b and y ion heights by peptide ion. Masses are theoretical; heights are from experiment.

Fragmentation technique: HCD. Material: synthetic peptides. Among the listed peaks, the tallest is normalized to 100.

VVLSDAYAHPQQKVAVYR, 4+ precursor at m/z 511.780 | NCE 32
175.12 8 y1
199.14 44 b2
312.23 1 b3
338.18 4 y2
368.23 1 y6^2
409.23 3 y10^3
437.25 6 y3
487.27 5 y12^3
508.29 21 y4
510.94 7 y13^3
544.81 45 y9^2
549.29 5 y14^3
578.30 15 y15^3
607.36 17 y5
613.34 28 y10^2
615.99 9 y16^3
648.86 21 y11^2
730.39 35 y12^2
735.45 6 y6
765.91 41 y13^2
823.43 60 y14^2
863.51 7 y7
866.94 100 y15^2
923.48 5 y16^2
991.57 3 y8
1088.62 56 y9
1225.68 4 y10
1296.72 1 y11

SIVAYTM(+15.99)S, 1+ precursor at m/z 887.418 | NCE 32
201.12 52 b2
253.09 77 y2
300.19 100 b3
354.13 83 y3
371.23 71 b4
517.20 19 y4
534.29 9 b5
588.23 14 y5

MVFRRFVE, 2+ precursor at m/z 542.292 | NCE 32
148.06 48 y1
231.12 59 b2
247.13 20 y2
345.70 73 b5^2
353.70 7 y5^2
419.23 59 b6^2
427.24 18 y6^2
468.77 100 b7^2
476.77 11 y7^2
534.29 32 b4
550.30 18 y4
690.39 16 b5
837.46 75 b6
853.47 9 y6
936.52 32 b7

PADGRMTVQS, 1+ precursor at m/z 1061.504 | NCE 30
497.25 9 b5
628.29 3 b6
778.39 100 y7
828.40 3 b8
893.41 4 y8
956.46 18 b9